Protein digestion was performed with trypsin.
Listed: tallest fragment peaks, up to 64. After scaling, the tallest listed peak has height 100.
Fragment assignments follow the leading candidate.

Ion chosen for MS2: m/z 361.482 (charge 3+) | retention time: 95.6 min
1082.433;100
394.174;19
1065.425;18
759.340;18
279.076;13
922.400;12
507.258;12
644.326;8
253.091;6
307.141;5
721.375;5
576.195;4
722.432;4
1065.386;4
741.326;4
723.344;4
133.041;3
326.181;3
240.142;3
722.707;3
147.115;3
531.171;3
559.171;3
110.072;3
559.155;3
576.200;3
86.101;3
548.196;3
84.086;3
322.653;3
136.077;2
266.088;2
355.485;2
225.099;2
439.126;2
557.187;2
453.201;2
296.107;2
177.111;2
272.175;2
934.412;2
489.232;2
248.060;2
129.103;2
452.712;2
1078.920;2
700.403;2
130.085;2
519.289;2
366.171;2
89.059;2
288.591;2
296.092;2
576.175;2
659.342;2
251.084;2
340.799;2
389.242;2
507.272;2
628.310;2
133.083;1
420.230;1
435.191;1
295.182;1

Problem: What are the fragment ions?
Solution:
y1 +K	147.12
y2 +C(cam)	307.14
y3 +S	394.17
y4 +L	507.26
y5 +H	644.33
y6 +D	759.34
y7 +Y	922.40
b3 +C(cam)YD	439.13
b4 +H	576.20
b4++	288.59
y1-H2O	129.10
y1-NH3	130.09
y6-H2O	741.33
y7-NH3++	453.20
a1	133.04
a2	296.11
prec-H2O+++	355.49
prec	1082.43
immonium H	110.07
immonium Y	136.08

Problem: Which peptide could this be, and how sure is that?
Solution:
- C(cam)YDHLSC(cam)K [very strong, 99%]

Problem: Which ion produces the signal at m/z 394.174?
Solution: mz=394.174; ion=y3; description=the last 3 residues (SCK), charge 1+